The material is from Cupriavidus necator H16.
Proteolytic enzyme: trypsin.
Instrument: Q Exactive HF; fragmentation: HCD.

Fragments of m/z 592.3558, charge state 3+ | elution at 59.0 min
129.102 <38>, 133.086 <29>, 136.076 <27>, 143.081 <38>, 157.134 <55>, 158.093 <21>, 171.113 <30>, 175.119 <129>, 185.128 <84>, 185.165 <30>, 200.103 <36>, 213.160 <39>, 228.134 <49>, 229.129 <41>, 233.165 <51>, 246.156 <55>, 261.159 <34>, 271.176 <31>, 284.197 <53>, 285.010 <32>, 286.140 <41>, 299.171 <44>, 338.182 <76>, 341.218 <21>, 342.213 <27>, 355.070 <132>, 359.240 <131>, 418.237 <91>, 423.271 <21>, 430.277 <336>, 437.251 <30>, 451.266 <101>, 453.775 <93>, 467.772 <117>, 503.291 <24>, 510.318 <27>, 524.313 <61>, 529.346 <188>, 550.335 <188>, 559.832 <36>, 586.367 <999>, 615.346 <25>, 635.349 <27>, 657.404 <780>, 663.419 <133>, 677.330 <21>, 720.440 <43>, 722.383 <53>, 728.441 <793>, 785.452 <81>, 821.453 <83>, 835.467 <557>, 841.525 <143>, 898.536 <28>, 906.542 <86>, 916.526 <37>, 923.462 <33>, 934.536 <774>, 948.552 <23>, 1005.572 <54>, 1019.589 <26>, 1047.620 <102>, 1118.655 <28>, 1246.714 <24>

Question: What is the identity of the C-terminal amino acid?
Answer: That is arginine (R).

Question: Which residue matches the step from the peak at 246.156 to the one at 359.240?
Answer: Spacing 113.084 -> leucine or isoleucine (L/I), residue mass 113.084.

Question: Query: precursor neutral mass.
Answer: 1774.046 Da, where the mass equals 3 times (m/z − 1.00728).

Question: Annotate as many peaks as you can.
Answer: 175.12 (y1) | 246.16 (y2) | 359.24 (y3) | 430.28 (y4) | 529.35 (y5) | 586.37 (y6) | 657.40 (y7) | 728.44 (y8) | 841.53 (y9) | 338.18 (b3) | 451.27 (b4) | 550.34 (b5) | 663.42 (b6) | 720.44 (b7) | 835.47 (b8) | 418.24 (b8²⁺) | 934.54 (b9) | 467.77 (b9²⁺) | 1047.62 (b10) | 524.31 (b10²⁺) | 1118.66 (b11) | 559.83 (b11²⁺) | 1246.71 (b13) | 158.09 (y1-NH3) | 229.13 (y2-NH3) | 342.21 (y3-NH3) | 916.53 (b9-H2O) | 423.27 (a4) | 906.54 (a9) | 143.08 (int(AA)) | 157.13 (int(LA-CO)) | 171.11 (int(LG)) | 185.13 (int(LA)) | 185.17 (int(LV-CO)) | 200.10 (int(AAG)) | 213.16 (int(LV)) | 228.13 (int(AGV)) | 284.20 (int(VLA)) | 286.14 (int(LGD)) | 299.17 (int(AAGV)) | 341.22 (int(GVAL)) | 437.25 (int(SHLV))

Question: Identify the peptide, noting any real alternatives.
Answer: ISHLVLGDVLAAGVALAR (99%)

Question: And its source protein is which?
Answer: SIS domain-containing protein (H16_A1177, Q0KCF3), residues 239 to 256.

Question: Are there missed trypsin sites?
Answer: No missed sites.

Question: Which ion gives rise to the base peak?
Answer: m/z 586.367 is assigned as y6, that is, the last 6 residues (GVALAR), charge 1+.

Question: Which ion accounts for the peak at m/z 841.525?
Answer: What appears at m/z 841.525 is y9, namely the last 9 residues (LAAGVALAR), charge 1+.